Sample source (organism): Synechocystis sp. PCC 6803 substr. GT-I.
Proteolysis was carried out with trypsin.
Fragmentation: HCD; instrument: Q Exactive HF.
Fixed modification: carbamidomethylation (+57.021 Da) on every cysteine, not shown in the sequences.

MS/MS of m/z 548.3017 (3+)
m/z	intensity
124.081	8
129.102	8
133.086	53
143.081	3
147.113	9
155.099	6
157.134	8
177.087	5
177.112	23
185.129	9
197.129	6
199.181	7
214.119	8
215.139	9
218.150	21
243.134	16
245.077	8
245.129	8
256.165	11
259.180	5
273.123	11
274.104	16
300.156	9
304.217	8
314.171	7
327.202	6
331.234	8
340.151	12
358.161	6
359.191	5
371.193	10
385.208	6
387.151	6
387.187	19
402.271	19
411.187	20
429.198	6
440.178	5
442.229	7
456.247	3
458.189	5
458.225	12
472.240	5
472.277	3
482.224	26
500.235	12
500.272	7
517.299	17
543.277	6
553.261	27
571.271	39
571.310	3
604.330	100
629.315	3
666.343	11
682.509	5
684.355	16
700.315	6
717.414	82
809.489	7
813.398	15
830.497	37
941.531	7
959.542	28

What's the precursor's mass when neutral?
In daltons, 1641.883, from (m/z − 1.00728) × 3.

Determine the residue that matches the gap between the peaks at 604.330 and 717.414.
They sit 113.084 apart, and that matches leucine or isoleucine (L/I) (residue mass 113.084).

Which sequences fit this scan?
EDLAAAIEIISDALAK (prob. 99%)

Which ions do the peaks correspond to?
y1 +K at 147.113; y2 +A at 218.150; y3 +L at 331.234; y4 +A at 402.271; y5 +D at 517.299; y6 +S at 604.330; y7 +I at 717.414; y8 +I at 830.497; y9 +E at 959.542; b2 +ED at 245.077; b3 +L at 358.161; b4 +A at 429.198; b5 +A at 500.235; b6 +A at 571.271; b7 +I at 684.355; b8 +E at 813.398; y1-H2O at 129.102; y5-NH3 at 500.272; y9-H2O at 941.531; b3-H2O at 340.151; b4-H2O at 411.187; b5-H2O at 482.224; b6-H2O at 553.261; b7-H2O at 666.343; a5 at 472.240; a6 at 543.277; int(AA) at 143.081; int(LA-CO) at 157.134; int(LA) at 185.129; int(AAA) at 214.119; int(IE-CO) at 215.139; int(IE) at 243.134; int(LAA) at 256.165; int(SDA) at 274.104; int(DLA) at 300.156; int(AIE) at 314.171; int(LAAA) at 327.202; int(DLAA) at 371.193; int(AAIE) at 385.208; int(ISDA) at 387.187

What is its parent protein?
N-acetylmuramic acid 6-phosphate etherase (murQ, P73585), residues 52 to 67.

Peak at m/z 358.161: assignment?
The m/z 358.161 peak is b3, meaning the first 3 residues (EDL), charge 1+.

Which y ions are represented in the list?
y1, y2, y3, y4, y5, y6, y7, y8 and y9.

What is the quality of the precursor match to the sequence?
That is an error of +0.5 ppm, since the calculated m/z is 548.3014.